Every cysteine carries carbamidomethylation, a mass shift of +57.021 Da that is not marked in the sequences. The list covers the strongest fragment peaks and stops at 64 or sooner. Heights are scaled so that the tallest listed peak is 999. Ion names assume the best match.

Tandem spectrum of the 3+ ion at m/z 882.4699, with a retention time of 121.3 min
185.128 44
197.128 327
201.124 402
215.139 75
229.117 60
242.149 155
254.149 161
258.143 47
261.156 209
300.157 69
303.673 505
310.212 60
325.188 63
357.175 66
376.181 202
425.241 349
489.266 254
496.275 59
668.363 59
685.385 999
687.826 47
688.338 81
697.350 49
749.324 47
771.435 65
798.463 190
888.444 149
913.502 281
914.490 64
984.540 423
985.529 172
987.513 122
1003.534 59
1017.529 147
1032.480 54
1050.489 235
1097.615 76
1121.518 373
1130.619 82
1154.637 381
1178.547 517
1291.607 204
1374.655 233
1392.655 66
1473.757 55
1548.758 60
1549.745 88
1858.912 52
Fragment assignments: 261.156 (y(2) +NK) | 376.181 (y(3) +D) | 489.266 (y(4) +I) | 685.385 (y(6) +PV) | 798.463 (y(7) +I) | 913.502 (y(8) +D) | 984.540 (y(9) +A) | 1097.615 (y(10) +I) | 1154.637 (y(11) +G) | 229.117 (b(2) +DL) | 749.324 (b(6)) | 1050.489 (b(9) +STL) | 1121.518 (b(10) +A) | 1178.547 (b(11) +G) | 1291.607 (b(12) +L) | 1392.655 (b(13) +T) | 1548.758 (b(15) +VG) | 668.363 (y(6)-NH3) | 1032.480 (b(9)-H2O) | 1374.655 (b(13)-H2O) | 687.826 (b(13)-H2O++) | 1473.757 (b(14)-H2O) | 201.124 (a(2)) | 258.143 (a(3)) | 185.128 (internal-LA) | 197.128 (internal-PV) | 215.139 (internal-TL) | 242.149 (internal-LAG) | 310.212 (internal-IPV) | 357.175 (internal-GIAD) | 425.241 (internal-DIPV)
Possible peptides:
- DLGYYHSTLAGLTVGIADIPVIDNK [99%]
Calculated mass: 2644.3748 Da; Matched intensity: 77%; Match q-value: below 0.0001; Protein's organism: Streptococcus mutans; Observed mass: 2644.388 Da

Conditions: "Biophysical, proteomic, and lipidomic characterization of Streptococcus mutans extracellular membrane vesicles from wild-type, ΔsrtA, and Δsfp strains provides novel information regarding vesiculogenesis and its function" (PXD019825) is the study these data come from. Taxon: Streptococcus mutans serotype C. Sample conditions: material: cytoplasmic membrane; medium: Terleckyj defined medium; genotype: wild type. Peptides were produced with trypsin as the protease. MS/MS acquired on Q Exactive HF.